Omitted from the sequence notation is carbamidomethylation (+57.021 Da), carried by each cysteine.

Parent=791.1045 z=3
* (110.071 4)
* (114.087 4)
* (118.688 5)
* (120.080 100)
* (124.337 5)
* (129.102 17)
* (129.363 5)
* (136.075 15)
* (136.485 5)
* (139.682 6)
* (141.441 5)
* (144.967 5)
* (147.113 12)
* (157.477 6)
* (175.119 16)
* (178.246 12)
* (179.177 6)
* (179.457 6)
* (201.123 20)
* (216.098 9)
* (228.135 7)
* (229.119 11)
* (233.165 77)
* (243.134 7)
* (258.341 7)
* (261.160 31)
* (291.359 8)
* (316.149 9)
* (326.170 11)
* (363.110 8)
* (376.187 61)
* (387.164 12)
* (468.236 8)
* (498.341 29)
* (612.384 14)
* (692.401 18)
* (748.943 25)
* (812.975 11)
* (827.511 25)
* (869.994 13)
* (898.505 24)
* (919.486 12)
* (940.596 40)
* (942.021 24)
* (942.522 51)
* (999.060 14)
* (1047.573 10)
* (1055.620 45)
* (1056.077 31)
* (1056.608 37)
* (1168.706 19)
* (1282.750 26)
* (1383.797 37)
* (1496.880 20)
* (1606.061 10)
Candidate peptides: {"FLDLSGNQLTNIDLSKNPLLR": "confident, 99%"}
Formula: C105H175N29O33 | Calculated monoisotopic mass: 2370.2907 Da | Precursor mass error: +0.4 ppm | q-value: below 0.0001
Annotation: 120.080 [imm. F]; 175.119 [y1]; 201.123 [internal-LS]; 216.098 [internal-TN]; 228.135 [internal-NI]; 229.119 [internal-LD]; 233.165 [a2]; 261.160 [b2]; 316.149 [internal-DLS]; 376.187 [b3]; 387.164 [internal-SGNQ]; 498.341 [y4]; 612.384 [y5]; 692.401 [y12^2]; 748.943 [y13^2]; 812.975 [y14^2]; 827.511 [y7]; 869.994 [y15^2]; 898.505 [y16^2]; 940.596 [y8]; 942.021 [y17^2]; 942.522 [y17^2 M+1]; 1047.573 [y19-NH3^2]; 1055.620 [y9]; 1056.077 [y19^2]; 1168.706 [y10]; 1282.750 [y11]; 1383.797 [y12]; 1496.880 [y13]

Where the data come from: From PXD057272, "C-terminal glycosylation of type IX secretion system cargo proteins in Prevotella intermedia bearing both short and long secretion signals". The sample analysed here came from Prevotella intermedia ATCC 25611 = DSM 20706. Sample conditions: strain: ATCC 25611; medium: brain-heart infusion and tryptic soy broth with hemin, vitamin K and cysteine; time: 24 h growth. Protease used: trypsin. What were the spectra measured on? Orbitrap Fusion Lumos.